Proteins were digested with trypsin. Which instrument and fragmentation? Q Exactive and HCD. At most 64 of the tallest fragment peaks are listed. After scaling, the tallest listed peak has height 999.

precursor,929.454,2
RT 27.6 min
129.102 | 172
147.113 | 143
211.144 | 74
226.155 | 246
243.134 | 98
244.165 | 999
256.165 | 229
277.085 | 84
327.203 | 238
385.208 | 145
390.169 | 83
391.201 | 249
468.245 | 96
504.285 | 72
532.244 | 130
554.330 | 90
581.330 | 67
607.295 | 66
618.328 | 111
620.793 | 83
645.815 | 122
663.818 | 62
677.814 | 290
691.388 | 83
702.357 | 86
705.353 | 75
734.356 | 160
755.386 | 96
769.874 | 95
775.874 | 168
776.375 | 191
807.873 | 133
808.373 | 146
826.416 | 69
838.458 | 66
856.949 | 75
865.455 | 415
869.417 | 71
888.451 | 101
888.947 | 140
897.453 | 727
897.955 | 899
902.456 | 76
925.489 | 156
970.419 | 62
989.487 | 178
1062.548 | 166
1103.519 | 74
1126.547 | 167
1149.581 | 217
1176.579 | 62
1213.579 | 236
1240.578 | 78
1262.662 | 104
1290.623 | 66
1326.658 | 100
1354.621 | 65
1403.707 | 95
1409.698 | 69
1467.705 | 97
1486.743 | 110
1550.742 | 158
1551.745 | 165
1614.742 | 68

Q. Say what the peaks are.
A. 147.11 (y1+), 244.17 (y2+), 391.20 (y3+), 504.29 (y4+), 618.33 (y5+), 755.39 (y6+), 902.46 (y7+), 989.49 (y8+), 1126.55 (y9+), 1213.58 (y10+), 607.30 (y10++), 1326.66 (y11+), 256.17 (b3+), 385.21 (b4+), 532.24 (b5+), 869.42 (b8+), 1103.52 (b10+), 1240.58 (b11+), 620.79 (b11++), 1354.62 (b12+), 677.81 (b12++), 1467.71 (b13+), 734.36 (b13++), 1614.74 (b14+), 807.87 (b14++), 129.10 (y1-H2O+), 226.16 (y2-H2O+), 327.20 (y3-CH4SO+), 554.33 (y5-CH4SO+), 691.39 (y6-CH4SO+), 838.46 (y7-CH4SO+), 925.49 (y8-CH4SO+), 1062.55 (y9-CH4SO+), 1149.58 (y10-CH4SO+), 1262.66 (y11-CH4SO+), 1409.70 (y12-CH4SO+), 468.25 (b5-CH4SO+), 581.33 (b6-CH4SO+), 1176.58 (b11-CH4SO+), 1290.62 (b12-CH4SO+), 1403.71 (b13-CH4SO+), 1550.74 (b14-CH4SO+), 897.45 (prec-CH4SO++), 390.17 (int. IEM(ox)), 808.37 (b14++ iso1), 897.96 (prec-CH4SO++ iso1), 1551.75 (b14-CH4SO+ iso1)

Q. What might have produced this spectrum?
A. AAIEM(ox)LSHSFHNLM(ox)PK (secure)

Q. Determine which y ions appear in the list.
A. y1, y2, y3, y4, y5, y6, y7, y8, y9, y10 and y11.

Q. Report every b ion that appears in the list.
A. b3, b4, b5, b8, b10, b11, b12, b13 and b14.